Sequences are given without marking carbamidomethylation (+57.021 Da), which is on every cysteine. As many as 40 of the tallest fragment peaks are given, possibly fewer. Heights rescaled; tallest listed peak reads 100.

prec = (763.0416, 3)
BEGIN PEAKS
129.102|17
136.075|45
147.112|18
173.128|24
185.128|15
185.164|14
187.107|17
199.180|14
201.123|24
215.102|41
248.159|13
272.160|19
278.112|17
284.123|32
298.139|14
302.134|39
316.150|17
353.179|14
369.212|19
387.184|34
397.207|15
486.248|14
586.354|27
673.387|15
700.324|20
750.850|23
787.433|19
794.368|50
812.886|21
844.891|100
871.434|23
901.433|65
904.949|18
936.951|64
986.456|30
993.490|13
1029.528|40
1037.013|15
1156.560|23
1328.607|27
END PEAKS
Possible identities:
1. VDSLALTSTAGDGIDSSFAGM(+15.99)KK | 99%
Molecular formula: C96H159N25O37S
Precursor error: -0.9 ppm
Explained intensity: 76%
Backbone bonds with an ion: 13 of 22
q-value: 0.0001
From protein: Eukaryotic translation initiation factor 2 subunit beta (AXG93_1024s1010, A0A176VPK6)
Residues: 54-76
Observed mass: 2286.103 Da
Annotated peaks:
* 844.891 = y17(2+)
* 901.433 = y18(2+)
* 936.951 = y19(2+)
* 794.368 = y16(2+)
* 215.102 = b2
* 302.134 = b3
* 387.184 = DSLA internal
* 284.123 = b3-H2O
* 986.456 = y9
* 1328.607 = y13
* 173.128 = SL-CO internal
* 201.123 = SL internal
* 750.850 = y15(2+)
* 1156.560 = y11
* 871.434 = y8
* 700.324 = y14(2+)
* 272.160 = SLA internal
* 904.949 = y19-CH4SO(2+)
* 147.112 = y1
* 129.102 = y1-H2O
* 187.107 = a2
* 316.150 = DSL internal
* 1037.013 = y21(2+)
* 185.128 = LA internal
* 397.207 = b4-H2O
* 298.139 = DSL-H2O internal
* 486.248 = b5
* 993.490 = y20(2+)

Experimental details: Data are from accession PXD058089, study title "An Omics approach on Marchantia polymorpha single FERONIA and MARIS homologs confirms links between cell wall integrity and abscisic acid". The sample was obtained from Marchantia polymorpha. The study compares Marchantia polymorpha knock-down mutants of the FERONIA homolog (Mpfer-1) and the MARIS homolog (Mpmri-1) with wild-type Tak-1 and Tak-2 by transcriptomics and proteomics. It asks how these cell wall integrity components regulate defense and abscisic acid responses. The protease used was trypsin. Recorded with HCD fragmentation (instrument: Q Exactive Plus).